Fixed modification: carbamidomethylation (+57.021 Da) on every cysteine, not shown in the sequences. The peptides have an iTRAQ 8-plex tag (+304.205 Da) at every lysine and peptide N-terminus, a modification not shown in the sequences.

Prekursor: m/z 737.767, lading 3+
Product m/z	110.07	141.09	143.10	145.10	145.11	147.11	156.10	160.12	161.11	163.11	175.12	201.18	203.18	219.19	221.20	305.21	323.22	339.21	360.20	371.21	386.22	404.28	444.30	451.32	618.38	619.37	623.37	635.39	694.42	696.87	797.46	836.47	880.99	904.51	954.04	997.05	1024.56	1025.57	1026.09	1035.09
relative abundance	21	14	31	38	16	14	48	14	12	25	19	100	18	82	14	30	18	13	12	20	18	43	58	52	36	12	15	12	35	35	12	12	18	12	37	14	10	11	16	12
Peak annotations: 451.32 is y1, 623.37 is y3, 836.47 is y6, 1024.56 is y8, 797.46 is y10 2+, 904.51 is y12 2+, 404.28 is b1, 618.38 is b3, 880.99 is b12 2+, 110.07 is imm. H, 305.21 is whole tag
Potential peptides:
  VVDKHSTGGVGDK - secure, 99%
PTMs: only the fixed ones; Chemical formula: C75[13C]21H163N26[15N]3O29; Theoretical neutral mass: 2210.2787 Da; Cleavages seen: 6 of 12; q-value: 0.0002; Source protein: Spermatogonial stem-cell renewal factor (C7M84_019389, A0A3R7P724); Organism: Penaeus vannamei; Neutral mass: 2210.279 Da

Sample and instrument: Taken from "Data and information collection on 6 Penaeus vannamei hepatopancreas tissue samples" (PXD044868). Sample species: Penaeus vannamei. Enzyme used for proteolysis: trypsin. Spectrometer: Q Exactive HF.